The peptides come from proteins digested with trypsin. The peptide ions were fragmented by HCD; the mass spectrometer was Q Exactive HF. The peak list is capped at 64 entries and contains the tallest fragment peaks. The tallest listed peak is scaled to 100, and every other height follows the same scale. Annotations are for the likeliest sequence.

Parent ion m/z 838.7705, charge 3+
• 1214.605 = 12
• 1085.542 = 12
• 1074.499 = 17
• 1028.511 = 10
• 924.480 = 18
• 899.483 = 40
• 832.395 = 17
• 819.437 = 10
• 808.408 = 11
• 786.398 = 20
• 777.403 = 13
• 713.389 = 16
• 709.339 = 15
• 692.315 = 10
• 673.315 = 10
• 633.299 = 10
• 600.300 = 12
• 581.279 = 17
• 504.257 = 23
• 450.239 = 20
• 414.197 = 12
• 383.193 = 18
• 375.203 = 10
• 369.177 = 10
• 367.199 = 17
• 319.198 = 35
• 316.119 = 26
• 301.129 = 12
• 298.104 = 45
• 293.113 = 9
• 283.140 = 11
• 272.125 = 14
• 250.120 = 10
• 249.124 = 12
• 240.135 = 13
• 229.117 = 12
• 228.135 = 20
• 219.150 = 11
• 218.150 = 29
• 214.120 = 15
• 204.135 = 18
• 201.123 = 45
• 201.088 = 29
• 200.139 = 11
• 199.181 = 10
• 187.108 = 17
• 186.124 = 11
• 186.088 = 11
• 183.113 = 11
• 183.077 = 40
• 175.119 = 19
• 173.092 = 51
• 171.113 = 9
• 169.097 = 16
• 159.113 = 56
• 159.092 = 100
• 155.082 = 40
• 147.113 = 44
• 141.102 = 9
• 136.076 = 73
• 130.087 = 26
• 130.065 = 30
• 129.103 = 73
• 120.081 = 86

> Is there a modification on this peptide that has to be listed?
No, nothing to report.

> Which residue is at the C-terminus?
Lysine, i.e. K.

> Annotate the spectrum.
129.103 y1-H2O
130.087 y1-NH3
136.076 Imm-Y
147.113 y1
159.092 Imm-W
159.113 a2
169.097 b2-H2O
186.124 y2-H2O
187.108 b2
204.135 y2
214.120 VGG internal
283.140 b4-H2O
367.199 y3
504.257 y4
633.299 y5
673.315 b7
786.398 b8
832.395 y7
899.483 b9
1074.499 y9
1214.605 b11

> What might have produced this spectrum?
SVGGKEDLIWELLNQAQEHYGK, 0.99

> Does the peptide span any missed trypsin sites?
1 missed: after K5.